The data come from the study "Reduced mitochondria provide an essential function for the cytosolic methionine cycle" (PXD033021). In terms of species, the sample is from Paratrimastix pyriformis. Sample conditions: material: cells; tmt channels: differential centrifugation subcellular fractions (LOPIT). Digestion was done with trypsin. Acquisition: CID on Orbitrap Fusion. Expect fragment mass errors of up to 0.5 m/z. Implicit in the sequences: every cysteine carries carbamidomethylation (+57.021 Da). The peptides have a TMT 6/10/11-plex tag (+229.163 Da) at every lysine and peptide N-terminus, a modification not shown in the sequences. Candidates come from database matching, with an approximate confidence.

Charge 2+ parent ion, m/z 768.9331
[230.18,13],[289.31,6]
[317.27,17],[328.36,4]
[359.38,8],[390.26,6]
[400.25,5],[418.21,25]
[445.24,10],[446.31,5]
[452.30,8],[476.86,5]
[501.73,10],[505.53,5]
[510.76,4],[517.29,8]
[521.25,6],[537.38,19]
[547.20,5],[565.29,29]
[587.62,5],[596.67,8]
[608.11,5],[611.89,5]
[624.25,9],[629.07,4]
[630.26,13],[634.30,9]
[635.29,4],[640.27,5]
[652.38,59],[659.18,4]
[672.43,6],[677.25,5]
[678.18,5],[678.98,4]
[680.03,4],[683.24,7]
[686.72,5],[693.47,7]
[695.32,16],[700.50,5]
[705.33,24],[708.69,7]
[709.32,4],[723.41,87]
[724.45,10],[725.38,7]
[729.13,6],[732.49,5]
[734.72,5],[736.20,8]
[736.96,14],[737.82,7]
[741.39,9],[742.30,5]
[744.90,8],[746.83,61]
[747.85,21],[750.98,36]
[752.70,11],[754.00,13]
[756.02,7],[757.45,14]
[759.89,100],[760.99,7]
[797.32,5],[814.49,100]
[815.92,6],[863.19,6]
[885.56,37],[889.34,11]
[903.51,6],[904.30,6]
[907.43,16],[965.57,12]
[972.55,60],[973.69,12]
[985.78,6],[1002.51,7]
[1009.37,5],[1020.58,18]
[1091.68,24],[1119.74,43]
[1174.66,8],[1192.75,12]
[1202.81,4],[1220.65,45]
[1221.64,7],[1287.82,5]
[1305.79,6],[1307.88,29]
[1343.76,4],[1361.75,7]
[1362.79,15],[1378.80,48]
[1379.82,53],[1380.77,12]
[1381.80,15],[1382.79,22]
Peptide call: STFSAPSLATIGR
Chance of being right: 0.99
Mods: only the fixed ones
Molecular formula: C65[13C]4H114N17[15N]O21
Theoretical neutral mass: 1535.8510 Da
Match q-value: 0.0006
Source protein: Uncharacterized protein (PAPYR_7833, A0ABQ8UBZ2)
Location: 360-372
Precursor neutral mass: 1535.852 Da
Order not shown by the fragments: none
Marked peaks: {"289.31": "a1", "317.27": "b1", "359.38": "y7^2", "390.26": "a2", "400.25": "b2-H2O", "418.21": "b2", "446.31": "y4", "517.29": "y5", "537.38": "a3", "565.29": "b3", "634.30": "b4-H2O", "635.29": "b4-H2O iso1", "652.38": "b4", "695.32": "a5", "700.50": "y7-NH3", "705.33": "b5-H2O", "723.41": "b5", "724.45": "b5 iso1", "759.89": "precursor-H2O^2", "814.49": "y8", "885.56": "y9", "907.43": "b7", "972.55": "y10", "973.69": "y10 iso1", "1002.51": "b8-H2O", "1020.58": "b8", "1091.68": "b9", "1119.74": "y11", "1174.66": "b10-H2O", "1192.75": "b10", "1220.65": "y12", "1221.64": "y12 iso1", "1287.82": "b11-H2O", "1305.79": "b11", "1362.79": "b12"}